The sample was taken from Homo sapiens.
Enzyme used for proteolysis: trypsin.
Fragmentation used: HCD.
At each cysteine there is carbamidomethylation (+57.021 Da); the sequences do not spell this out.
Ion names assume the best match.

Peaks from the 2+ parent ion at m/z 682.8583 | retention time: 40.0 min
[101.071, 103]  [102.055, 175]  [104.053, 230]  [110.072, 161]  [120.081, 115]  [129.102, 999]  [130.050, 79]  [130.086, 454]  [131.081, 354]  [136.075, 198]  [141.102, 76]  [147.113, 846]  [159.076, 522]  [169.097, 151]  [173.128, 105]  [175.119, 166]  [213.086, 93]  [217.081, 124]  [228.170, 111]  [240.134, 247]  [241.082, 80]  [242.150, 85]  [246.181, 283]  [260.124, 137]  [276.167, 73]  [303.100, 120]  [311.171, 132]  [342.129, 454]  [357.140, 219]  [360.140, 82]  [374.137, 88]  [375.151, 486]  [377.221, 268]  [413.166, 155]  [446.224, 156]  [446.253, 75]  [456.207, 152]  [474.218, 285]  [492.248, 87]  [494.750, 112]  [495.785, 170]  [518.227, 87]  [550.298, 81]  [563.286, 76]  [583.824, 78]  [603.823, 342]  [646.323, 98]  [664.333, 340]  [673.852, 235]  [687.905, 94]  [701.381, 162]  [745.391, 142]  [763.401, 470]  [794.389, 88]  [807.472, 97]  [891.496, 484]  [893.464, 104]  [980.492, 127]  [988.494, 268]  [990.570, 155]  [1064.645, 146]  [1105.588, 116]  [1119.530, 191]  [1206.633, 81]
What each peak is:
Imm-M: 104.053
y1-18: 129.102
y1-17: 130.086
a2: 131.081
y1: 147.113
b2: 159.076
TD internal: 217.081
y2-18: 228.170
y2: 246.181
b3: 260.124
b4-18: 357.140
b4: 375.151
y3: 377.221
a5: 446.224
y8^2: 446.253
b5-18: 456.207
b5: 474.218
y4: 492.248
b10^2: 494.750
y9^2: 495.785
y5: 563.286
y11^2: 603.823
y6-18: 646.323
y6: 664.333
precursor-18^2: 673.852
b7: 701.381
y7-18: 745.391
y7: 763.401
y8: 891.496
b10: 988.494
y9: 990.570
y10: 1105.588
b11: 1119.530
y11: 1206.633
Assignment: SATDVKVTADMVK
P(correct): 99%
Competing matches: n/a
Molecular formula: C57H101N15O21S; Monoisotopic mass: 1363.7017 Da; Intensity explained: 71%; Bond coverage: 11 of 12; Precursor neutral mass: 1363.702 Da